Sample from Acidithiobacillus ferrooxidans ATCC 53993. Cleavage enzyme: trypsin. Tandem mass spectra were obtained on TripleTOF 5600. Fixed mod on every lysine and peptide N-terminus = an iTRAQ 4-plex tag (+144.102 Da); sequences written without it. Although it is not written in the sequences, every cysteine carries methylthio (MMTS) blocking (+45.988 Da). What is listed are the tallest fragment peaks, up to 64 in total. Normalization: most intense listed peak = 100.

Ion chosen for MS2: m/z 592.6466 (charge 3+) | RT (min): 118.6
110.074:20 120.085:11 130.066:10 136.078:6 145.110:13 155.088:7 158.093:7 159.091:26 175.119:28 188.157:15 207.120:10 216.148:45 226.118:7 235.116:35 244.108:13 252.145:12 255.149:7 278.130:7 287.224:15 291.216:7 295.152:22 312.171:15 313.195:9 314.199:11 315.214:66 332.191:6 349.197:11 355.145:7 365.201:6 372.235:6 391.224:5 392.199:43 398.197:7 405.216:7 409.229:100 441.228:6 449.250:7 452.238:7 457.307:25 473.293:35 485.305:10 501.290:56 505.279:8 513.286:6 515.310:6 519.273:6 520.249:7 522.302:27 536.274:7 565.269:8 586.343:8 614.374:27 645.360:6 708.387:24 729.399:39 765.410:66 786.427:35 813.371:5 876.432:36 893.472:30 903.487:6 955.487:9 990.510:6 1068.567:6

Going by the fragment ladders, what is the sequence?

The precursor ion (m/z 592.6466, charge 3+) has a neutral mass of 1774.918 Da.

y-ion series, C-terminus onward, starting at 19.018 (water plus a proton):
y1 175.119: +156.101 = R
y3 409.229: +234.110 = a gap, perhaps A + Y, or F + S, or H + P
y5 708.387: +299.158 = a gap, perhaps L/I + W
y6 765.410: +57.023 = G
y7 893.472: +128.062 = Q
y8 990.510: +97.038 = P
Remaining mass between the last y ion and MH+: 785.42 = an unresolved gap

b ladder, starting at 1.007 for a proton, read from the N-terminus:
b1 216.148: +215.141 = A with the terminal +144.10
b2 315.214: +99.066 = V
b3 501.290: +186.076 = W
b4 614.374: +113.084 = L/I
b5 729.399: +115.025 = D
b6 786.427: +57.028 = G
b ion 1068.567: +282.140 = an unresolved gap

That gives AVWLDGPQG[gap 299.158][gap 234.110]R; these steps do not settle the rest. L stands for leucine or isoleucine, which have the same mass.

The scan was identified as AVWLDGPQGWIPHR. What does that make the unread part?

The gap of 299.158 is WI, calculated 299.163.
The gap of 234.110 is PH, calculated 234.112.
Total: 1774.939 Da calculated, 1774.918 Da from the precursor.

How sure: 0.99
Matched peaks: y1 175.119, y3 409.229, y5 708.387, y6 765.410, y7 893.472, y8 990.510, b1 216.148, b2 315.214, b3 501.290, b4 614.374, b5 729.399, b6 786.427, b9 1068.567, y1-NH3 158.093, y2-NH3 295.152, y3-NH3 392.199, y4-NH3 505.279, y7-NH3 876.432, a2 287.224, a3 473.293, PQ internal 226.118, PH internal 235.116, GW internal 244.108, immonium H 110.074, immonium W 159.091, intact tag 145.110